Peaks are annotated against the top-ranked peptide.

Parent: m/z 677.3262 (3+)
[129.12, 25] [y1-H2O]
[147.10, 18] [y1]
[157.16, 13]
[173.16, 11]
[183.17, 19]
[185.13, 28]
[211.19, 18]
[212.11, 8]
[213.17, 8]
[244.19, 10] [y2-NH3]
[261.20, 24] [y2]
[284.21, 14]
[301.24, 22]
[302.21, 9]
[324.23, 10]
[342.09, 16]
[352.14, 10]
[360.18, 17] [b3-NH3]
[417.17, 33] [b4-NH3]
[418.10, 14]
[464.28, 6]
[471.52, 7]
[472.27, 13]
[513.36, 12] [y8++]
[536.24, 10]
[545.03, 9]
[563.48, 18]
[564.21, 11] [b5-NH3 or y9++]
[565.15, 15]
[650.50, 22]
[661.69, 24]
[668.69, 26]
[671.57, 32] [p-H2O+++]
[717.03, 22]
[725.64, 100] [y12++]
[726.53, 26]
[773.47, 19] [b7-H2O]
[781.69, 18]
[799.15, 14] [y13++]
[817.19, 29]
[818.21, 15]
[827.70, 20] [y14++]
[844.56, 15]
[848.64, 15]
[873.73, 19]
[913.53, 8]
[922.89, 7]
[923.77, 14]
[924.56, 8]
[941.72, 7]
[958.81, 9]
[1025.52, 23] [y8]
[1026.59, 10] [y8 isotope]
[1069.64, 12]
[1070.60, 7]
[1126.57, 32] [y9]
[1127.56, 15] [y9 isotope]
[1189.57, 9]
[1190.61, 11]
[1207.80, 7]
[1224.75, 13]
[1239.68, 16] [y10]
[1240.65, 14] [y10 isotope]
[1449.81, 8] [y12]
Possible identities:
#1 QTM(ox)GFPLLTYQDRSDNK [secure]
Modified residues: oxidation on M3; Elemental formula: C87H136N24O30S; Theoretical neutral mass: 2028.9575 Da; Bond coverage: 8 of 16; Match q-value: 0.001; Protein: DNA-directed RNA polymerase I subunit RPA2 (POLR1B, Q9H9Y6); Residues: 694-710; Taxon: Homo sapiens; Observed mass: 2028.957 Da; Order not shown by the fragments: Q1-M3, P6-L7, Y10-D15

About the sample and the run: Organism(s): Homo sapiens. Sample conditions: strain: HEK293T; material: cells; extract: GFP-Trap immunoprecipitate, on-bead tryptic digest. Proteins were cut into peptides with trypsin. Fragmentation by HCD; spectra measured on Orbitrap Fusion. Fragment m/z values are accurate only to about 0.5.